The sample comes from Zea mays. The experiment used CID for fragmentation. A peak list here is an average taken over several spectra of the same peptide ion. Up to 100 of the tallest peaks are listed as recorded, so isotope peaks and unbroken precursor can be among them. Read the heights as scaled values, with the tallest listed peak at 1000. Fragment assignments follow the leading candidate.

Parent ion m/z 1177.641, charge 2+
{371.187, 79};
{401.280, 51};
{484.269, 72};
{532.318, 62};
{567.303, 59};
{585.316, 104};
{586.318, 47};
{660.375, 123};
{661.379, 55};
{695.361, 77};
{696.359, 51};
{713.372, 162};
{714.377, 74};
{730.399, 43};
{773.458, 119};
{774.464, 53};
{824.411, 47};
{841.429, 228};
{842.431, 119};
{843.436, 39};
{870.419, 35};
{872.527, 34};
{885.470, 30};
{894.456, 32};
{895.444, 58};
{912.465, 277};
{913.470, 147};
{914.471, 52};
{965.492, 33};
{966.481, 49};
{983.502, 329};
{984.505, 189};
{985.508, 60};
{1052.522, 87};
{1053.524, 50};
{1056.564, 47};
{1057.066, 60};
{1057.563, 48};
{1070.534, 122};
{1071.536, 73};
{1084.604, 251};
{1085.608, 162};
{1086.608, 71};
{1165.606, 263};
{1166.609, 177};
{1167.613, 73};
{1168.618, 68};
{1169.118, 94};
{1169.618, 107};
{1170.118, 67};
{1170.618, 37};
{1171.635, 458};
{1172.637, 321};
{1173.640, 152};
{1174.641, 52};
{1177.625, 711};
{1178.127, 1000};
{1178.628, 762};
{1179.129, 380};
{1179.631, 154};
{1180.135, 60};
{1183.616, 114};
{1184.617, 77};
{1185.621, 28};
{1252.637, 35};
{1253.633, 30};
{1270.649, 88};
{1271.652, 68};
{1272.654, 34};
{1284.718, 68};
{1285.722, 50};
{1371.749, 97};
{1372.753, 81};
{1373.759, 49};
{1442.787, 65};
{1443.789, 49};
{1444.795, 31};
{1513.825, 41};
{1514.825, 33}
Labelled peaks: 401.280: y3, 532.318: y4, 660.375: y5, 773.458: y6, 872.527: y7, 1084.604: y9, 1171.635: y10, 1284.718: y11, 1371.749: y12, 1442.787: y13, 1513.825: y14, 885.470: y16²⁺, 1056.564: y19²⁺, 371.187: b3, 484.269: b4, 585.316: b5, 713.372: b6, 841.429: b7, 912.465: b8, 983.502: b9, 1070.534: b10, 1183.616: b11, 1270.649: b12, 567.303: b5-H2O, 695.361: b6-H2O, 824.411: b7-NH3, 894.456: b8-H2O, 895.444: b8-NH3, 965.492: b9-H2O, 966.481: b9-NH3, 1052.522: b10-H2O, 1165.606: b11-H2O, 1252.637: b12-H2O, 1177.625: precursor²⁺, 586.318: b5 isotope, 661.379: y5 isotope, 696.359: b6-H2O isotope, 714.377: b6 isotope, 774.464: y6 isotope, 842.431: b7 isotope, 843.436: b7 2nd isotope, 913.470: b8 isotope, 914.471: b8 2nd isotope, 984.505: b9 isotope, 985.508: b9 2nd isotope, 1053.524: b10-H2O isotope, 1057.066: y19²⁺ isotope, 1057.563: y19²⁺ 2nd isotope, 1071.536: b10 isotope, 1085.608: y9 isotope, 1086.608: y9 2nd isotope, 1166.609: b11-H2O isotope, 1167.613: b11-H2O 2nd isotope, 1168.618: b11-H2O 3rd isotope, 1172.637: y10 isotope, 1173.640: y10 2nd isotope, 1174.641: y10 3rd isotope, 1178.127: precursor²⁺ isotope, 1178.628: precursor²⁺ 2nd isotope, 1179.129: precursor²⁺ 3rd isotope, 1184.617: b11 isotope, 1185.621: b11 2nd isotope, 1253.633: b12-H2O isotope, 1271.652: b12 isotope, 1272.654: b12 2nd isotope, 1285.722: y11 isotope, 1372.753: y12 isotope, 1373.759: y12 2nd isotope, 1443.789: y13 isotope, 1444.795: y13 2nd isotope, 1514.825: y14 isotope
Top candidate: IEQLTQQAASISPDVIQMLLR - 99%
Modifications: none
Formula: C102H176N28O33S
Monoisotopic mass: 2353.2675 Da
Explained intensity: 94%
Stretches of unproven order: I1-E2, P13-D14, L19-R21